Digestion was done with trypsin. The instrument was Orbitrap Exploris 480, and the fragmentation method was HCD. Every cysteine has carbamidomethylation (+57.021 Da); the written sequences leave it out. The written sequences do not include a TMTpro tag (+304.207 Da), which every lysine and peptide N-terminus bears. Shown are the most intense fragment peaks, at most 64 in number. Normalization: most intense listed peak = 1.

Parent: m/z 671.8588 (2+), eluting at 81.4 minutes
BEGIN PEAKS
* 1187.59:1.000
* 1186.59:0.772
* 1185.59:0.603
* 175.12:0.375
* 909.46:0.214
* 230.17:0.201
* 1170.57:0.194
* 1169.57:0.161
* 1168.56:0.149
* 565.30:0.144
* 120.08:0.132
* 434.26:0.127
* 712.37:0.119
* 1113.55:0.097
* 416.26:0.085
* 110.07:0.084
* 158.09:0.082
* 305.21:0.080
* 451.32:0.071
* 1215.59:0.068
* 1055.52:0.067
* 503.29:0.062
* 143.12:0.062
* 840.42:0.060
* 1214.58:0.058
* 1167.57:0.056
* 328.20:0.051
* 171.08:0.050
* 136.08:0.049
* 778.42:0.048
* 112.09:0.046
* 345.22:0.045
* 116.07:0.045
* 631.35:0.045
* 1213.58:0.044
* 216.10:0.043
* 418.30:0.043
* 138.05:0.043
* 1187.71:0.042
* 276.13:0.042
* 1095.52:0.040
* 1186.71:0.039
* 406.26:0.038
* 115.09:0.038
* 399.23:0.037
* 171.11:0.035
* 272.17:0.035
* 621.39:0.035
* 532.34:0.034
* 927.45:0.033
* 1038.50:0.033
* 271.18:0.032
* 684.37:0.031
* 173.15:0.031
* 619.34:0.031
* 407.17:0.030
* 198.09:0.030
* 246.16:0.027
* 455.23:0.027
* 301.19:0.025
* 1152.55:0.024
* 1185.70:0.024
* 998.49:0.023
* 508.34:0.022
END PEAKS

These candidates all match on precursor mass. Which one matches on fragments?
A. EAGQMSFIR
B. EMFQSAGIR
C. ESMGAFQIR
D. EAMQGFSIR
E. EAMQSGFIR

B
Match counts for b and y ions: 5 for A, 14 for B, 7 for C, 5 for D and 5 for E.

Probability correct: 99%
Ion assignments: 175.12 y1; 345.22 y3; 416.26 y4; 503.29 y5; 631.35 y6; 778.42 y7; 909.46 y8; 434.26 b1; 565.30 b2; 712.37 b3; 840.42 b4; 927.45 b5; 998.49 b6; 1055.52 b7; 158.09 y1-NH3; 271.18 y2-NH3; 328.20 y3-NH3; 399.23 y4-NH3; 406.26 a1; 684.37 a3; 198.09 int SAG-H2O; 216.10 int SAG; 407.17 int MFQ; 112.09 imm R-NH3; 120.08 imm F; 305.21 intact tag